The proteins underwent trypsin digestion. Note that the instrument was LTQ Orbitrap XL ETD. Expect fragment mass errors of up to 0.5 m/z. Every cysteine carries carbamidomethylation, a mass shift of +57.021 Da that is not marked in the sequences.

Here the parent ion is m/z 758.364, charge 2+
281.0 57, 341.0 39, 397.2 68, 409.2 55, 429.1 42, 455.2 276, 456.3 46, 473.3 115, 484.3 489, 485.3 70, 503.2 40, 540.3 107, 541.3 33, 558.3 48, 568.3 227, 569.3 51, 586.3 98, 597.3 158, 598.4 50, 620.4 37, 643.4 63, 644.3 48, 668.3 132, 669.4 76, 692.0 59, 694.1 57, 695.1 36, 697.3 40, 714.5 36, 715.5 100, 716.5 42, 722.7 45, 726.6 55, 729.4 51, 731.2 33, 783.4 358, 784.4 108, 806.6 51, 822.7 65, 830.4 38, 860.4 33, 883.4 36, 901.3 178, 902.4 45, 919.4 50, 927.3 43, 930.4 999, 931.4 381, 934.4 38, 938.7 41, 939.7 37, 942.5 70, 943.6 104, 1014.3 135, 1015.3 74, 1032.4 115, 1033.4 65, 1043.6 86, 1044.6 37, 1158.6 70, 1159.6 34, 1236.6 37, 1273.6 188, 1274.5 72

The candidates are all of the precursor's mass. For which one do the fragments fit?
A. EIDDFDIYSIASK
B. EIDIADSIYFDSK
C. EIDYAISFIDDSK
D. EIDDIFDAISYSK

D.

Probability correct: 0.99
Fragment ions:
- y3, 397.2
- y4, 484.3
- y5, 597.3
- y6, 668.3
- y7, 783.4
- y8, 930.4
- y9, 1043.6
- y10, 1158.6
- y11, 1273.6
- b4, 473.3
- b5, 586.3
- b8, 919.4
- b9, 1032.4
- b4-H2O, 455.2
- b5-H2O, 568.3
- b7-H2O, 830.4
- b8-H2O, 901.3
- a5, 558.3
- b4-H2O+i, 456.3
- y4+i, 485.3
- b5-H2O+i, 569.3
- y5+i, 598.4
- y6+i, 669.4
- y7+i, 784.4
- b8-H2O+i, 902.4
- y8+i, 931.4
- b9+i, 1033.4
- y9+i, 1044.6
- y10+i, 1159.6
- y11+i, 1274.5